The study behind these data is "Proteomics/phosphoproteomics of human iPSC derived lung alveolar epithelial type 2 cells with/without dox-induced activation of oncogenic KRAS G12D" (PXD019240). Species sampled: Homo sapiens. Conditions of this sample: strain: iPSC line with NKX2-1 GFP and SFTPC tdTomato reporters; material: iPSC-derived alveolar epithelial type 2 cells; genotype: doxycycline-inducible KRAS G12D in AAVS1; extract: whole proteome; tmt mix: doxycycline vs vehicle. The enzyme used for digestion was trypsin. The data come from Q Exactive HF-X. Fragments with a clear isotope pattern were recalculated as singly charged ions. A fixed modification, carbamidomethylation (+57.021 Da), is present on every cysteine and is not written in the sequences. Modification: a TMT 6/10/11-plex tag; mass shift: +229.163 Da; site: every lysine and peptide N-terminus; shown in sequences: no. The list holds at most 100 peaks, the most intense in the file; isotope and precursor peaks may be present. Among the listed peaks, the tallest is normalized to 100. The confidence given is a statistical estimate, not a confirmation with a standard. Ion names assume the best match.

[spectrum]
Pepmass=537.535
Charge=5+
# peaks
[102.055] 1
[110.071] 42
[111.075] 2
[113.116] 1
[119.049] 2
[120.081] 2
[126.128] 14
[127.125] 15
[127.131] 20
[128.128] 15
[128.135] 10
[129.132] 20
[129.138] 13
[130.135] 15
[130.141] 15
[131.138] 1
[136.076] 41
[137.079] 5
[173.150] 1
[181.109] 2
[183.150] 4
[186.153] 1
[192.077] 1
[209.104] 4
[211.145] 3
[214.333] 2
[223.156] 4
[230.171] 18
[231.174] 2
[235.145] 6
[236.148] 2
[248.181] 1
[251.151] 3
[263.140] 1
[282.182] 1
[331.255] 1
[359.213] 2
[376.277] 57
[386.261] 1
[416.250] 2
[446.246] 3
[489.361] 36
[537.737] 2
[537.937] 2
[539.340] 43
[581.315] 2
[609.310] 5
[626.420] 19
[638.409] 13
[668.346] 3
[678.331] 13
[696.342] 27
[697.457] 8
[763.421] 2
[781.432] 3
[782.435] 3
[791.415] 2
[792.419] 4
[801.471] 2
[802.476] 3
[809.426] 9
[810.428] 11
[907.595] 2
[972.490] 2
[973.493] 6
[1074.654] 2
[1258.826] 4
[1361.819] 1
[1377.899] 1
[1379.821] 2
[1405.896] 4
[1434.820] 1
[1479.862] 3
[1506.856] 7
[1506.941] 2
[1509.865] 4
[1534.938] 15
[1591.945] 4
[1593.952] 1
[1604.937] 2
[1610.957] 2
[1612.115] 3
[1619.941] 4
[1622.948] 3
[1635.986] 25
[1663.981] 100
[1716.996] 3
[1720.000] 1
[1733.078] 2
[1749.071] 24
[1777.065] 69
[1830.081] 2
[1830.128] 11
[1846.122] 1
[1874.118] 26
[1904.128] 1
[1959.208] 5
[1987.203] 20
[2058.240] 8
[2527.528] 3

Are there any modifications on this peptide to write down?
None to report.

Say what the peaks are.
y1	376.28
y2	489.36
y3	626.42
y4	697.46
y6	907.60
b1	416.25
b5	1258.83
b6	1405.90
b7	1534.94
b8	1663.98
b9	1777.07
b10	1874.12
b11	1987.20
b12	2058.24
a6	1377.90
a7	1506.94
a8	1635.99
a9	1749.07
a10	1846.12
a11	1959.21
AH-CO internal	181.11
IP-CO internal	183.15
AH internal	209.10
IP internal	211.15
HI-CO internal	223.16
HI internal	251.15
PIA internal	282.18
KFEE internal	763.42
E immonium	102.06
H immonium	110.07
F immonium	120.08
intact tag	230.17
reporter ion	126.13
reporter ion	127.13
reporter ion	127.13
reporter ion	128.13
reporter ion	128.14
reporter ion	129.13
reporter ion	129.14
reporter ion	130.14
reporter ion	130.14
reporter ion	131.14
H immonium 13C	111.08
intact tag 13C	231.17

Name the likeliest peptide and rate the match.
#1 WAGKKFEEIPIAHIK	99%

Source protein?
Small ribosomal subunit protein uS11m (MRPS11, P82912), residues 75 to 89.

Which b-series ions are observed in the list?
b1, b5, b6, b7, b8, b9, b10, b11 and b12.

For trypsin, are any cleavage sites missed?
2, namely after K4 and K5.